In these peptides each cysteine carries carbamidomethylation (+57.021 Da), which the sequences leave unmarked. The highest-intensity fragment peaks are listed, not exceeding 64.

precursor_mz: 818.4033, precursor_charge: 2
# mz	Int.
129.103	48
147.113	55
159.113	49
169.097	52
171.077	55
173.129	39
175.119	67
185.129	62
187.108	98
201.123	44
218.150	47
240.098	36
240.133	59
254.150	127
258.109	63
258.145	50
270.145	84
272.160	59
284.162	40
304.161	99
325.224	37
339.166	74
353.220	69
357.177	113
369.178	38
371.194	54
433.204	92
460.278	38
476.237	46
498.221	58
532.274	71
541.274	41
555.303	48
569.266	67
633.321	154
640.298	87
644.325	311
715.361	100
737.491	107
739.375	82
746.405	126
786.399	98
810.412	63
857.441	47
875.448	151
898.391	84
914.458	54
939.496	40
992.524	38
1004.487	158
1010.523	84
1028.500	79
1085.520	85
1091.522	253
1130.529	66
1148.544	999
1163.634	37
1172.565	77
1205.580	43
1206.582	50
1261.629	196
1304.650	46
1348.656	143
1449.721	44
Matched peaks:
y1: 175.119
y2: 304.161
y3: 433.204
y4: 532.274
y5: 633.321
y6: 746.405
y7: 875.448
y8: 1004.487
y9: 1091.522
y10: 1148.544
y11: 1261.629
y12: 1348.656
y13: 1449.721
b2: 187.108
y7-H2O: 857.441
y10-H2O: 1130.529
b2-H2O: 169.097
b3-H2O: 270.145
b4-H2O: 357.177
a2: 159.113
internal SL-CO: 173.129
internal SL: 201.123
internal SLG-H2O: 240.133
internal SLG: 258.145
Call: VSTSLGSEELTVEER
Estimated probability: 0.99
Modified residues: none | Molecular formula: C67H114N18O29 | Theoretical neutral mass: 1634.7999 Da | Matched intensity: 54% | Bonds covered: 13 of 14 | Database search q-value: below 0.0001 | Order not shown by the fragments: V1-S2

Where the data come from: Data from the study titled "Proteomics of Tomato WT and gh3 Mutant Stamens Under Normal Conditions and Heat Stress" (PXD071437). Derived from Solanum lycopersicum. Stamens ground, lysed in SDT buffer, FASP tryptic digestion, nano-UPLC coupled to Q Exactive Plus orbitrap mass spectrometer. Sample conditions: strain: Micro-Tom; material: stamens from 10 mm floral buds. Cleaved with trypsin.